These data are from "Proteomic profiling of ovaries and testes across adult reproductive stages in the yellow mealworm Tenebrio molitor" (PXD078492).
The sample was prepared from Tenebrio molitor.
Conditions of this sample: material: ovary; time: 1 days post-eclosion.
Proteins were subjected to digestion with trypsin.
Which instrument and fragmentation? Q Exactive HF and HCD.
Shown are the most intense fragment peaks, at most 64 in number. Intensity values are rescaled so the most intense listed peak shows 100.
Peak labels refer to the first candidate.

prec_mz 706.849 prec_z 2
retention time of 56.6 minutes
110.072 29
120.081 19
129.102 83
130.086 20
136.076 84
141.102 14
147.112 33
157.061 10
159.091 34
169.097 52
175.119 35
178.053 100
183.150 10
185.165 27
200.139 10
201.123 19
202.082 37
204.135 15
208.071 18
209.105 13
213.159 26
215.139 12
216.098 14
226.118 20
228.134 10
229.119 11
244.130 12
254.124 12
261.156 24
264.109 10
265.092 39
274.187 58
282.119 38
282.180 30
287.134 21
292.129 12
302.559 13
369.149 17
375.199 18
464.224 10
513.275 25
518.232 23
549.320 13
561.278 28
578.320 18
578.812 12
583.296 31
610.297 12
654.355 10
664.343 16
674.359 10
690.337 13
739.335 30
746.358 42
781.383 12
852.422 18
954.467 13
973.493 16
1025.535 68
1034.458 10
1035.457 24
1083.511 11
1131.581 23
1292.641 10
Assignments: 110.072 is H immonium, 129.102 is y1-H2O, 130.086 is y1-NH3, 147.112 is y1, 159.091 is W immonium, 244.130 is y2-NH3, 254.124 is a2, 261.156 is y2, 264.109 is b2-H2O, 282.119 is b2, 369.149 is b3, 375.199 is y3, 464.224 is b4-H2O, 561.278 is y4, 610.297 is b5, 674.359 is y5, 739.335 is b6, 852.422 is b7, 1131.581 is y9
Best hit: SH[Carbamidomethyl]SLQEIWNNK (0.55) / [Carbamidomethyl]-SHSLQEIWNNK (0.15)
The peaks do not settle the modification site.
Precursor neutral mass: 1411.683 Da